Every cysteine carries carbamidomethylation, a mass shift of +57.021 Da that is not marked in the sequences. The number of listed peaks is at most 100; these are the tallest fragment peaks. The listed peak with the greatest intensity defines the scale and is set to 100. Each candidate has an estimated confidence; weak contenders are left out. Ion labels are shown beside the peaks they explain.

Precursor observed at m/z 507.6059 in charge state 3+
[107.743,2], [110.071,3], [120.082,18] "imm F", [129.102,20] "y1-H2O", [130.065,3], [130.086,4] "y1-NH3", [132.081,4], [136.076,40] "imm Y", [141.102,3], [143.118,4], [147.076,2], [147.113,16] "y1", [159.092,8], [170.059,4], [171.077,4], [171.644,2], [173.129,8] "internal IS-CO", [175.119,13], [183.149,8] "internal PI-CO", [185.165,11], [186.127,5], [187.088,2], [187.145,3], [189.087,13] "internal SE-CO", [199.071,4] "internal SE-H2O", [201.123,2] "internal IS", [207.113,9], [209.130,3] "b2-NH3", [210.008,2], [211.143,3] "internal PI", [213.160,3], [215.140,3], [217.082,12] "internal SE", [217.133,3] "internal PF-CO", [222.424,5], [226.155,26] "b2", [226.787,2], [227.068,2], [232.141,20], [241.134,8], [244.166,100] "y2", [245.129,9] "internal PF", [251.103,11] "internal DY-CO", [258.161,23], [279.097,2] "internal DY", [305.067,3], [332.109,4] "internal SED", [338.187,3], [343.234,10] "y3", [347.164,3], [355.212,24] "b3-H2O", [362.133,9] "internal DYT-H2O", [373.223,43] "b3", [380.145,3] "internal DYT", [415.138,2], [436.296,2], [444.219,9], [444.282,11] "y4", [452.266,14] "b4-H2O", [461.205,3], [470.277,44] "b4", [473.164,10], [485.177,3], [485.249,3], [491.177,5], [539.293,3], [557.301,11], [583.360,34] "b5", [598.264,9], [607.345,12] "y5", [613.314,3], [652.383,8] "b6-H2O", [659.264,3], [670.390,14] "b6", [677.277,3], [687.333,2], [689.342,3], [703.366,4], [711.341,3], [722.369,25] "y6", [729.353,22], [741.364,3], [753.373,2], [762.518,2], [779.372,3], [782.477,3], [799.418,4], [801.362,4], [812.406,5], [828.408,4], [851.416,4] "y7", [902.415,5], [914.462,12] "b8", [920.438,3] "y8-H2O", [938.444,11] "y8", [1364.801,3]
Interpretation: KPFPISEDYTVPK
Confidence: 0.99
Modified residues: none | Molecular formula: C72H109N15O21 | Theoretical neutral mass: 1519.7922 Da | From protein: sterol 22-desaturase (SMACR_01710, A0A8S8ZYK6) | Location: 414-426 | Organism: Sordaria macrospora | Measured neutral mass: 1519.796 Da | Residues whose order the peaks leave open: K1-P2

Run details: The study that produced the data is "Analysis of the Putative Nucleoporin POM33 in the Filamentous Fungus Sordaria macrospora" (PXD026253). Sample origin: Sordaria macrospora. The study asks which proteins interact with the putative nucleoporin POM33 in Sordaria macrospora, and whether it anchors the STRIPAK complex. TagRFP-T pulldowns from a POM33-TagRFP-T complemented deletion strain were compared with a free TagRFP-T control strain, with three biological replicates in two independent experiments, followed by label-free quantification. Recorded for this sample: material: mycelium; medium: biomalt maize medium (BMM), liquid; time: 3 days growth; extract: anti-TagRFP-T pulldown, in-gel tryptic digest. Protein digestion was performed with trypsin. Instrument of acquisition: Q Exactive HF. Fragment m/z values are singly charged equivalents where a charge could be assigned, and as recorded otherwise.